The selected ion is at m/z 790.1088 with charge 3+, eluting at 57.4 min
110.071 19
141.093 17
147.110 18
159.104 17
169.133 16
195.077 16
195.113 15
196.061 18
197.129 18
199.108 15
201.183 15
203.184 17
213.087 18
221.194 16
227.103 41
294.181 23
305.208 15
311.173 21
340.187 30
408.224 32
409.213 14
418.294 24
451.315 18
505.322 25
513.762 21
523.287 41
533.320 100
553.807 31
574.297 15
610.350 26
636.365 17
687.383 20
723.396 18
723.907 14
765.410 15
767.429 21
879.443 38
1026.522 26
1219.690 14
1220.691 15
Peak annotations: y5 at 523.287 | y6 at 636.365 | y7 at 723.396 | b1 at 418.294 | b2 at 533.320 | b4 at 767.429 | b7^2+ at 553.807 | b8 at 1219.690 | b8^2+ at 610.350 | y2-NH3 at 213.087 | y4-H2O at 408.224 | a2 at 505.322 | int(PV-CO) at 169.133 | int(PP) at 195.113 | int(PV) at 197.129 | int(PE-CO) at 199.108 | int(PE) at 227.103 | int(PPV) at 294.181 | int(PEL) at 340.187 | int(PHPEL) at 574.297 | immonium H at 110.071 | cleaved tag at 305.208 | b8 13C at 1220.691
Putative peptide: (itraq8)-LDPHPELLPELSSLPPVNP
Reliability: high
Error: +2.2 ppm | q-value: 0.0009 | Precursor neutral mass: 2367.305 Da | Order not shown by the fragments: P3-H4, P5-L7, P9-S12, P15-P19

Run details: Sample from Capra hircus. Sample details: strain: Anhui white goat; material: ovary; itraq mix: prepubertal and pubertal ovaries. The protease here was trypsin. The instrument was Q Exactive HF.